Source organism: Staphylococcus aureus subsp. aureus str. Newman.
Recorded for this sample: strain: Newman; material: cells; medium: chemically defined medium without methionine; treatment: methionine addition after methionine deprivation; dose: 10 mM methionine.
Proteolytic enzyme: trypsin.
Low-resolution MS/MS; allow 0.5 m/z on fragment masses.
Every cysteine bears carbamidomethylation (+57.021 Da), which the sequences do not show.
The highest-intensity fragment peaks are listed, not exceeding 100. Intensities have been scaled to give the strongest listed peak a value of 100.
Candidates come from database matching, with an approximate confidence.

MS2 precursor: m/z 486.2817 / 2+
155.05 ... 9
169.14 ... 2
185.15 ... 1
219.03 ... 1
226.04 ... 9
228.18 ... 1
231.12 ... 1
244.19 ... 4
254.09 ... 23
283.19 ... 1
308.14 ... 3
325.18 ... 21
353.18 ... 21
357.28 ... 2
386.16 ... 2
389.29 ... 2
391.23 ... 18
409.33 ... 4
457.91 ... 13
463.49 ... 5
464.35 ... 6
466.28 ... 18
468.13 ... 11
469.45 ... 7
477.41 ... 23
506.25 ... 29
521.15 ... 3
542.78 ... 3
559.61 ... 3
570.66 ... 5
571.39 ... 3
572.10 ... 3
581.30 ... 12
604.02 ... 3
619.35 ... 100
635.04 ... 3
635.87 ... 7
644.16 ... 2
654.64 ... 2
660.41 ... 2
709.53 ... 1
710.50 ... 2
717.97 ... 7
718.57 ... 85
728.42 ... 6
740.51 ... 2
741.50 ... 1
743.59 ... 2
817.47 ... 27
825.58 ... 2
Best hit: GPVVIDFPK, very high, 99%
Mods: none
Elemental formula: C47H74N10O12
Monoisotopic mass: 970.5488 Da
Precursor error: +0.1 ppm
Cleavages seen: 8 of 8
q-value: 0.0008
Species: Staphylococcus aureus
Precursor neutral mass: 970.549 Da
Assigned peaks: y2 244.19, y3 391.23, y4 506.25, y5 619.35, y6 718.57, y7 817.47, y7^2+ 409.33, y8^2+ 457.91, b2 155.05, b3 254.09, b4 353.18, b5 466.28, b6 581.30, b7 728.42, b8 825.58, a4 325.18, a3 or y2-18 226.04, precursor-18^2+ 477.41